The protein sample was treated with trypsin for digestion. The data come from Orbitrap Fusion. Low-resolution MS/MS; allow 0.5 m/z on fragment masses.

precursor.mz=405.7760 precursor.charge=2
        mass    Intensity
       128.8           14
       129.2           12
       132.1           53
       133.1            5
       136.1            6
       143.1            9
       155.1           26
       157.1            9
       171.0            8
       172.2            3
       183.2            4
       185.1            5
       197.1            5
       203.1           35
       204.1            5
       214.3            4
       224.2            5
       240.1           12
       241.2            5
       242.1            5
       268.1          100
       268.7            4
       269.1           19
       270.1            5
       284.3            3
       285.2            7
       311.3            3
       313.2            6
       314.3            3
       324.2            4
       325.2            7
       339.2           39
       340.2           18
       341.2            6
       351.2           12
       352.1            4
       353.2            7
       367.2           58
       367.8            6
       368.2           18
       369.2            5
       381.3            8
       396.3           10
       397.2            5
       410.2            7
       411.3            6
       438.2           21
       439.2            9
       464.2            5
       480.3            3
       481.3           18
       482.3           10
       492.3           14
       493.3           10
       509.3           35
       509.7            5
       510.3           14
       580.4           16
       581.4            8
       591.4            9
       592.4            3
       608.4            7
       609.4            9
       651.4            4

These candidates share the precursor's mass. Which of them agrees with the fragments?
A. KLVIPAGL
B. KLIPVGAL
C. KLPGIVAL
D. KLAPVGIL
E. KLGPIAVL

Option C, KLPGIVAL. Match counts for b and y ions: 5 for A, 5 for B, 8 for C, 6 for D and 6 for E.

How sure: confident
Ions assigned:
| m/z | ion |
|---|---|
| 132.1 | y_1 |
| 185.1 | y_2-H2O |
| 203.1 | y_2 |
| 224.2 | b_2-H2O |
| 242.1 | b_2 |
| 284.3 | y_3-H2O |
| 311.3 | a_3 |
| 339.2 | b_3 |
| 396.3 | b_4 |
| 481.3 | a_5 |
| 492.3 | b_5-NH3 |
| 509.3 | b_5 |
| 580.4 | a_6 |
| 591.4 | b_6-NH3 |
| 592.4 | b_6-NH3 M+1 |
| 608.4 | b_6 |
| 651.4 | a_7 |